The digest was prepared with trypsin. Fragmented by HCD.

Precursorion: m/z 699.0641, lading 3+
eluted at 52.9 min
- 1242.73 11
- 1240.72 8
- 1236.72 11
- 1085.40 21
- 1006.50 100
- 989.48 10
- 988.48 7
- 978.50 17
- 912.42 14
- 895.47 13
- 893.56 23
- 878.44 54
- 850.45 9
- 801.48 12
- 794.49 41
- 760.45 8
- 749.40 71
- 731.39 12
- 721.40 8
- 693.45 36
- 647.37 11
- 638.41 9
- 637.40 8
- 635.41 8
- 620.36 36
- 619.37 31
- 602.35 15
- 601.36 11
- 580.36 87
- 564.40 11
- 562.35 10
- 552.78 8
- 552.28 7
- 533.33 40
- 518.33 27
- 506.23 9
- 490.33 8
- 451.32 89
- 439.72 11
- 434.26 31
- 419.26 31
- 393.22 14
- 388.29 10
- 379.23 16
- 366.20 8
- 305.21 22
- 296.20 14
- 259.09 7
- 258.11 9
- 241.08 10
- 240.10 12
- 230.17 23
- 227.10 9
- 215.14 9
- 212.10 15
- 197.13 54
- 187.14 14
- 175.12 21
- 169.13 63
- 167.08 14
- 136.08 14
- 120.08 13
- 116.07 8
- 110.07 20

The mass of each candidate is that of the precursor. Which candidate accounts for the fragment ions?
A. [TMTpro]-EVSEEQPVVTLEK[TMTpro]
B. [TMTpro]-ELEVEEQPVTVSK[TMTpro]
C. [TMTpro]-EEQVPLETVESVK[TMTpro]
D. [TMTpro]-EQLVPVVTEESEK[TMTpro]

Candidate A. Matched b and y ions by option: 11 for A, 2 for B, 2 for C and 3 for D.

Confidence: 99%
Fragment assignments: 1006.50 -> b6, 451.32 -> y1, 580.36 -> y2, 749.40 -> b4, 169.13 -> internal-PV-CO, 197.13 -> internal-PV, 878.44 -> b5, 794.49 -> y4, 533.33 -> b2, 620.36 -> b3, 693.45 -> y3, 434.26 -> b1, 893.56 -> y5, 305.21 -> tag ion, 978.50 -> a6, 602.35 -> b3-H2O, 296.20 -> internal-PVV, 187.14 -> internal-TL-CO, 731.39 -> b4-H2O, 240.10 -> internal-EQ-H2O, 562.35 -> y2-H2O, 241.08 -> internal-EE-H2O, 215.14 -> internal-TL, 850.45 -> a5, 258.11 -> internal-EQ, 721.40 -> a4, 259.09 -> internal-EE